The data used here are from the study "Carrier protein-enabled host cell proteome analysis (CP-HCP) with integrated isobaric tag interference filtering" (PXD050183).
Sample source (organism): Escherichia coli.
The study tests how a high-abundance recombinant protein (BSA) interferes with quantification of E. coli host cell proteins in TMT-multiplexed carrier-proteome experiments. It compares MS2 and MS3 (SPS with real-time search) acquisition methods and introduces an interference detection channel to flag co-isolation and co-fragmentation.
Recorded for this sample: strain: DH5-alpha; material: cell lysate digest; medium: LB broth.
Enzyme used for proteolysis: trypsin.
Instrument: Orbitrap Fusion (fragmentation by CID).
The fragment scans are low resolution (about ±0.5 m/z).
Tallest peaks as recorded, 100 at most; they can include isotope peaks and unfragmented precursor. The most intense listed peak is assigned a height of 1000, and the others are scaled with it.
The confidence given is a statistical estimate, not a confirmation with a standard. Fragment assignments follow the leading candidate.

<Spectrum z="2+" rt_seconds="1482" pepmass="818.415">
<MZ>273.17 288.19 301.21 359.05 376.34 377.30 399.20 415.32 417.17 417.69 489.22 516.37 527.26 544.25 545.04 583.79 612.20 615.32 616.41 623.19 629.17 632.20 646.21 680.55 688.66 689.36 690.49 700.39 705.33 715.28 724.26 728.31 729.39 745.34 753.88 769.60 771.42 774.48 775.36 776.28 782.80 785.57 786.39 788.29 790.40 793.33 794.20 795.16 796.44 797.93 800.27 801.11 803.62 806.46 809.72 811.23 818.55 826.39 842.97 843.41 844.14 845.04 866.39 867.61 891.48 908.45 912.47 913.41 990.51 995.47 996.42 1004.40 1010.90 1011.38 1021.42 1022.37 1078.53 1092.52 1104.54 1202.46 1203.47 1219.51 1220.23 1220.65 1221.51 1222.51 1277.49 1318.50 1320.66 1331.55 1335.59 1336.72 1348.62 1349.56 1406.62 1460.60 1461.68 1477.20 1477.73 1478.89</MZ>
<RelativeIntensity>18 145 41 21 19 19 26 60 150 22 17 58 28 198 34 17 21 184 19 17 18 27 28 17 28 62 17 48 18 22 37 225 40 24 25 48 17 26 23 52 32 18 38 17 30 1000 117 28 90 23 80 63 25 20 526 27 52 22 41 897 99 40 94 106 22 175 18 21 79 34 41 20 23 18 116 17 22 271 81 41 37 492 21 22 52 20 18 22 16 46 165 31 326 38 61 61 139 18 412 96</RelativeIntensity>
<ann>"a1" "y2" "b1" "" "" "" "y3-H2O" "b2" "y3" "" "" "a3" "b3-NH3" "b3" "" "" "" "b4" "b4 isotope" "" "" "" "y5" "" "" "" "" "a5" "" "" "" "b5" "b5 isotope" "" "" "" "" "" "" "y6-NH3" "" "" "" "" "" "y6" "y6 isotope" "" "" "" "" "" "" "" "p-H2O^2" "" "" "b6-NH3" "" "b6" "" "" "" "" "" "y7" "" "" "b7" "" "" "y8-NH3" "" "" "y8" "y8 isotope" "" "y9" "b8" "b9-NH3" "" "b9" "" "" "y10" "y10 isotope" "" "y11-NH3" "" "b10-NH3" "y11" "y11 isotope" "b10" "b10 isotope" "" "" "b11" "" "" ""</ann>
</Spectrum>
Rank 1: (tmt)-ANEAIDFNDELR
Reliability: confident
Modifications: a TMT 6/10/11-plex tag on the N-terminus
Formula: C67[13C]4H111N18[15N]O25
Matched intensity: 71%
Source protein: Lysine--tRNA ligase, heat inducible (lysU, P0A8N6)
Protein positions: 9-20
Neutral mass: 1634.815 Da